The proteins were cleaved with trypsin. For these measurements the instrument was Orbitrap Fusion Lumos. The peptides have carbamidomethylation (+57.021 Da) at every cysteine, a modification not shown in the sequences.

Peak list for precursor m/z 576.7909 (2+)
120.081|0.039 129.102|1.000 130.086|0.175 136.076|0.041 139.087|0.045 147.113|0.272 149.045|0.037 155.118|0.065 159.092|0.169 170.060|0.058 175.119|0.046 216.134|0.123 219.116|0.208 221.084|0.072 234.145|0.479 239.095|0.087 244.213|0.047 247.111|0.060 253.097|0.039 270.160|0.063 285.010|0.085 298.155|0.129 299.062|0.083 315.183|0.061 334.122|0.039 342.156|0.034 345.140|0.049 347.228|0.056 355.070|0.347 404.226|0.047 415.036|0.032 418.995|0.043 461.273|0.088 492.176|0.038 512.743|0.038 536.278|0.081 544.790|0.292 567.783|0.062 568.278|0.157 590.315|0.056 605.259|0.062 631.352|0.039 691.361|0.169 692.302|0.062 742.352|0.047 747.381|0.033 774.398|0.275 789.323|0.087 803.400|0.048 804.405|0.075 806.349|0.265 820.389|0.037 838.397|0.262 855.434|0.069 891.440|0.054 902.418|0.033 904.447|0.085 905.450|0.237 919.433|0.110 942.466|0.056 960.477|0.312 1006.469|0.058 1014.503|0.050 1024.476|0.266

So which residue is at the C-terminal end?
Lysine, K.

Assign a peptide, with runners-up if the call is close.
{"KWM(ox)TENISK": "secure"}

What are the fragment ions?
129.102 [y1-H2O], 130.086 [y1-NH3], 147.113 [y1], 159.092 [imm W], 216.134 [y2-H2O], 234.145 [y2], 298.155 [b2-NH3], 315.183 [b2], 334.122 [int(WM(ox))], 345.140 [int(TEN)], 347.228 [y3], 461.273 [y4], 492.176 [int(M(ox)TEN)], 512.743 [y8^2], 544.790 [precursor-CH4SO^2], 567.783 [precursor-H2O^2], 568.278 [precursor-NH3^2], 590.315 [y5], 691.361 [y6], 692.302 [b5], 742.352 [b6-CH4SO], 774.398 [y7-CH4SO], 789.323 [b6-NH3], 806.349 [b6], 820.389 [y7-H2O], 838.397 [y7], 855.434 [b7-CH4SO], 891.440 [a7], 919.433 [b7], 942.466 [b8-CH4SO], 960.477 [y8-CH4SO], 1006.469 [b8], 1024.476 [y8]
Probable second peptide in the scan: M(ox)VTGDNIATGR, 2+, precursor 575.78. Ions: 175.119 [y1], 247.111 [b2], 404.226 [y4], 631.352 [y6], 803.400 [y8], 904.447 [y9]